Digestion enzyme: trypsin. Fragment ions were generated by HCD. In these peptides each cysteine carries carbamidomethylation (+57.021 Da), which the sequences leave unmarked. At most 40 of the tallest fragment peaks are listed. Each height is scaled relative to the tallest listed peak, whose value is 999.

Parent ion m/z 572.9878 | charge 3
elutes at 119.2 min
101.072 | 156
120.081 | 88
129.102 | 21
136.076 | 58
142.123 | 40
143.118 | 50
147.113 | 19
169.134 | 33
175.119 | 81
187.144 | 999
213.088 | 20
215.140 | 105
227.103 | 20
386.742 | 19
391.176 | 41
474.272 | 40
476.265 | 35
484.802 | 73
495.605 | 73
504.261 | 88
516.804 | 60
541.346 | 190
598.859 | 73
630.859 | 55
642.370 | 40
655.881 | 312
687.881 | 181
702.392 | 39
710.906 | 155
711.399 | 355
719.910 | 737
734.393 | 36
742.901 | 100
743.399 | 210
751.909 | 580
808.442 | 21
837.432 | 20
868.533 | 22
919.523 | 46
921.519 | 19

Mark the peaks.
{"Q immonium": 101.072, "y_1": 175.119, "a_2": 187.144, "b_2": 215.140, "y_6++": 386.742, "y_8-CH4SO++": 484.802, "y_8++": 516.804, "y_10-CH4SO++": 598.859, "y_10++": 630.859, "y_5-NH3": 642.370, "y_11-CH4SO++": 655.881, "y_11++": 687.881, "y_12-CH4SO++": 719.910, "y_12-H2O++": 742.901, "y_12-NH3++": 743.399, "y_12++": 751.909, "y_7-NH3": 868.533}

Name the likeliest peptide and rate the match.
TIQNDIM[+15.9949]LLQLSRR
How sure: 99%

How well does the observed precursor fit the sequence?
That is an error of +3.7 ppm, since the calculated m/z is 572.9857.